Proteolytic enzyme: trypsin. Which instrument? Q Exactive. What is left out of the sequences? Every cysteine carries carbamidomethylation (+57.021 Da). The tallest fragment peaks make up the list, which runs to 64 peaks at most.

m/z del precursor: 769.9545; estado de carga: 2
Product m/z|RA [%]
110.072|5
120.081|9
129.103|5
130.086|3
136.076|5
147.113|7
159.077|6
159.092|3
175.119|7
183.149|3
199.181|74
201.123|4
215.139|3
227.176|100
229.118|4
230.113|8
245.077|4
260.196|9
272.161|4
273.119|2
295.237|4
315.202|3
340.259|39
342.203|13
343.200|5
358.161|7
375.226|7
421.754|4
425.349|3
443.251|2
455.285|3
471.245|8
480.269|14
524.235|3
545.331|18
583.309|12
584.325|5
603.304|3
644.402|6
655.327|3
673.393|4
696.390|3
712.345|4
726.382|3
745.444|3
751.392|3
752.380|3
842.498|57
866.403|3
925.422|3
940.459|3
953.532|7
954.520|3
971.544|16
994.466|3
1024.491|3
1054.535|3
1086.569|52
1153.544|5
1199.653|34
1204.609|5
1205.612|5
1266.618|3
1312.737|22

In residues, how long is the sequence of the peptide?
Residues: 14.

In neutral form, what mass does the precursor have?
Evaluating 2 × (m/z − 1.00728) gives 1537.894 Da.

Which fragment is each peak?
129.103	y1-18
130.086	y1-17
147.113	y1
199.181	a2
201.123	internal TV
227.176	b2
229.118	internal LD
245.077	internal DE
260.196	y2
340.259	b3
342.203	internal LLD
358.161	internal LDE
375.226	y3
421.754	y8^2+
455.285	internal LLLD
471.245	internal LLDE
545.331	y5
583.309	internal PTVGLD
644.402	y6
745.444	y7
842.498	y8
953.532	y9-18
954.520	y9-17
971.544	y9
1086.569	y10
1199.653	y11
1312.737	y12

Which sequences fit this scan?
LLLLDEPTVGLDIK
Probability: 99%
Runners-up: -

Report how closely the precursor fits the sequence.
Error -1.5 ppm vs. calculated m/z 769.9556.

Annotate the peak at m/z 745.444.
It is y7 at m/z 745.444: the last 7 residues (TVGLDIK), charge 1+.